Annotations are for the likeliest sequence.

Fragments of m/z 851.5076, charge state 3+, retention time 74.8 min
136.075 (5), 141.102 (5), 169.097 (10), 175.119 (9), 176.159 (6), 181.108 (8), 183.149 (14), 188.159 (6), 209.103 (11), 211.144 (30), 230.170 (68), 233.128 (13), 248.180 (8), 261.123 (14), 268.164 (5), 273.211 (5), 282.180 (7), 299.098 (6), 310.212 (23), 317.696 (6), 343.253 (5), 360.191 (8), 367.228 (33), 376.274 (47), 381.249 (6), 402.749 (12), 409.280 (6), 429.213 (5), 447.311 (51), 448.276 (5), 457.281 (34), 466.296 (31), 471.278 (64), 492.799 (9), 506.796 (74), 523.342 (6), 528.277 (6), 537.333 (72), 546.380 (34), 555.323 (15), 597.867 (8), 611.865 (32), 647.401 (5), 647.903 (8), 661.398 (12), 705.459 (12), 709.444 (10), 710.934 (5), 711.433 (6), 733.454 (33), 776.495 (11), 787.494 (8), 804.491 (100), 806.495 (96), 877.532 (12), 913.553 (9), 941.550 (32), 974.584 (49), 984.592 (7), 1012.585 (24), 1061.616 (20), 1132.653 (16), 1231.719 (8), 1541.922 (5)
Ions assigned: 136.075: imm Y; 141.102: int AP-CO; 169.097: int AP; 181.108: int AH-CO; 183.149: int PL-CO; 209.103: int AH; 211.144: int PL; 230.170: intact tag; 233.128: int PY-CO; 261.123: int PY; 268.164: int VAP; 282.180: int APL; 310.212: int PLV; 317.696: b(4)²⁺; 360.191: int PYV; 367.228: b(1); 376.274: y(1); 381.249: int APLV; 402.749: b(6)²⁺; 409.280: int PLVV; 429.213: int PAPY; 447.311: y(2); 466.296: b(2); 471.278: b(7)²⁺; 506.796: b(8)²⁺; 528.277: int PAPYV; 537.333: b(3); 546.380: y(3); 555.323: b(9)²⁺; 611.865: b(10)²⁺; 661.398: b(11)²⁺; 705.459: a(5); 709.444: y(4); 710.934: b(12)²⁺; 711.433: b(12)²⁺ 13C; 733.454: b(5); 776.495: a(6); 804.491: b(6); 806.495: y(5); 877.532: y(6); 913.553: a(7); 941.550: b(7); 974.584: y(7); 984.592: a(8); 1012.585: b(8); 1061.616: y(8); 1132.653: y(9); 1231.719: y(10)
Top hit: [+229.1629]-HVAPVAHAPLVVASPAPYVAK[+229.1629]
Match probability: 0.99
Molecular formula: C115[13C]8H196N28[15N]2O28
Theoretical neutral mass: 2551.5044 Da
Precursor mass error: -1.4 ppm
Intensity explained: 90%
Backbone bonds with an ion: 20 of 20
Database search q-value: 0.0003
Protein match: Cuticular protein 62Bb, isoform A (Cpr62Bb, Q9W078)
Residues: 125-145
Taxon: Drosophila melanogaster
Neutral mass: 2551.501 Da
Order not fixed by the main ion series: none

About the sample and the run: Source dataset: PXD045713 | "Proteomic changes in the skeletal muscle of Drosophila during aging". The specimen is from Drosophila melanogaster. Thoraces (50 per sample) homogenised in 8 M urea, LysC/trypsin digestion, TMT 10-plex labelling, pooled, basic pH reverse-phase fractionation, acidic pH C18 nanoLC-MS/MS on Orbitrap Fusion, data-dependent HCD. The sample: run type: fraction series; strain: w1118; material: thorax (skeletal muscle), male; mixed conditions: age 1 week and 8 weeks; fraction: 4. Enzyme used for proteolysis: trypsin. Setup: Orbitrap Fusion, HCD.